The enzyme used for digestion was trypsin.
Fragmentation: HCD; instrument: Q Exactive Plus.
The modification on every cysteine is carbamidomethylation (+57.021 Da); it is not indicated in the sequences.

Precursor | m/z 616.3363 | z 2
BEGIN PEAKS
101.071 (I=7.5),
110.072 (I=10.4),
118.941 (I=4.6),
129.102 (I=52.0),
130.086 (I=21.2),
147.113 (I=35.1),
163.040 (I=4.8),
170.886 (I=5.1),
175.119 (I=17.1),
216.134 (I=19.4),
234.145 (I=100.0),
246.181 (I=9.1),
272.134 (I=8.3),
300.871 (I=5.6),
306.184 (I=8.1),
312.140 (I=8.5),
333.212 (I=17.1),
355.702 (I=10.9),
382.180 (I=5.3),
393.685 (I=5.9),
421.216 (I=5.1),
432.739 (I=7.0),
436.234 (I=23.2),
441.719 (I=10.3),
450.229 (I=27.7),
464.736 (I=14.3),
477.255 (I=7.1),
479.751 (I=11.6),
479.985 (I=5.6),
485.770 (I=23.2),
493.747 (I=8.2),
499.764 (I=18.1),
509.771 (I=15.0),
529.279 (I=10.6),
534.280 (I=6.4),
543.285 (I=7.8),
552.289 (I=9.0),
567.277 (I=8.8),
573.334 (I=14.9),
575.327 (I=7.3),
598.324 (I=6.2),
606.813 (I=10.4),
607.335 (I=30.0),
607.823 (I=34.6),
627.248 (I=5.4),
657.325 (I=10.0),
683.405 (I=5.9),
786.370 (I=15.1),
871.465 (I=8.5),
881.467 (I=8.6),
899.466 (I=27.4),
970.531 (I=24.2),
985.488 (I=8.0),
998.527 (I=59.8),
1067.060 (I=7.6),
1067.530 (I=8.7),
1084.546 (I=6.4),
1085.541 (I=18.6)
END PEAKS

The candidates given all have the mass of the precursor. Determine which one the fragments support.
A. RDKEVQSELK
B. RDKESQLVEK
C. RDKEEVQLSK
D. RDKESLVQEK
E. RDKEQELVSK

E - RDKEQELVSK. Matches among the b and y ions: 5 for A, 5 for B, 8 for C, 5 for D and 14 for E.

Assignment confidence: 0.99
Peak labels: immonium Q at 101.071 | y1-H2O at 129.102 | y1-NH3 at 130.086 | y1 at 147.113 | y2-H2O at 216.134 | y2 at 234.145 | b2 at 272.134 | y3 at 333.212 | b6²⁺ at 393.685 | b7-NH3²⁺ at 441.719 | b7²⁺ at 450.229 | b8²⁺ at 499.764 | b4 at 529.279 | b9-H2O²⁺ at 534.280 | b9²⁺ at 543.285 | prec-H2O²⁺ at 607.335 | prec-NH3²⁺ at 607.823 | b5 at 657.325 | b6 at 786.370 | a7 at 871.465 | b7 at 899.466 | a8 at 970.531 | b8 at 998.527 | b9-H2O at 1067.530 | b9 at 1085.541